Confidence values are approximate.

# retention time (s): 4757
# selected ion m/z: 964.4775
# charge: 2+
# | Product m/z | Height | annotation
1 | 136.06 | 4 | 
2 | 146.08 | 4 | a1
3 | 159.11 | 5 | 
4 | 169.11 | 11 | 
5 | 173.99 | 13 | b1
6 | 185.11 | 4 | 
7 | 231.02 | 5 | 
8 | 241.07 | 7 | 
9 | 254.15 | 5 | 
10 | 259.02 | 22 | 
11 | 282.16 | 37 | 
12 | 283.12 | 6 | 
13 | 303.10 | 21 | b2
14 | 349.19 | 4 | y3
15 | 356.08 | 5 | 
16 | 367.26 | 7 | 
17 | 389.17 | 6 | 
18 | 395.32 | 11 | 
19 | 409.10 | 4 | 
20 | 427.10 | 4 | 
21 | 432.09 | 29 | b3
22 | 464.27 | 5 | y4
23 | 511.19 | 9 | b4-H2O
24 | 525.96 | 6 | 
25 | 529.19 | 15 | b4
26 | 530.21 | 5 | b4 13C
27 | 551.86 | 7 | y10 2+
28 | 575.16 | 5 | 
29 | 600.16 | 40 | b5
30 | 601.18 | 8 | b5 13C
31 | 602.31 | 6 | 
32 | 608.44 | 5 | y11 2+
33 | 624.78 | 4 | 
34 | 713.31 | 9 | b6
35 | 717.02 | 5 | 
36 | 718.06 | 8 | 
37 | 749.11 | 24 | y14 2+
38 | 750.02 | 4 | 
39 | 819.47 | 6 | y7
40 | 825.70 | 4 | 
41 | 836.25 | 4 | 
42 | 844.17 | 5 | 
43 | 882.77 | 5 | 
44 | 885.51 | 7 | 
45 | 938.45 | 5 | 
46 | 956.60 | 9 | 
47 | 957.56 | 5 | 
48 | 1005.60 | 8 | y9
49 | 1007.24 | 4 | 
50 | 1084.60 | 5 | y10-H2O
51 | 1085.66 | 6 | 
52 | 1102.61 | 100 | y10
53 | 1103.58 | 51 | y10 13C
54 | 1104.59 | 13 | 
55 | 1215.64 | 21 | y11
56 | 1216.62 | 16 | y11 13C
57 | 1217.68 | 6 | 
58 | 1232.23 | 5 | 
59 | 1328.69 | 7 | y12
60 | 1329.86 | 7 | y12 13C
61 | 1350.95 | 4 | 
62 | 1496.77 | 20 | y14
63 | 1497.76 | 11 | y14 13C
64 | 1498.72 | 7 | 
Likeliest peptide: [Acetyl]-MEEPALLPGENIKDMAK
Conf.: high
Formula: C83H138N20O28S2
Calculated monoisotopic mass: 1926.9431 Da
Precursor error: -1.4 ppm
Share of listed intensity explained: 63%
Bond coverage: 11 of 16
Protein match: Phosphatidylinositol-3,5-bisphosphate 3-phosphatase MTMR2 (Mtmr2, Q9Z2D1)
Taxon: Mus musculus
Order not fixed by the main ion series: G9-E10, N11-K13, M15-K17

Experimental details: The sample derives from Mus musculus. The study seeks binding partners of the synaptic protein CTNND2 (delta-catenin) in developing synapses. Synaptic membrane fractions from postnatal day 15 mouse brains were immunoprecipitated with an anti-CTNND2 antibody or control rabbit IgG, and the bound proteins were identified by LC-MS/MS. Sample details: strain: Swiss; material: brain synaptic membrane fraction; time: postnatal day 15. enzyme=trypsin. Data were collected with HCD fragmentation on Orbitrap Fusion. Low-resolution MS/MS; allow 0.5 m/z on fragment masses.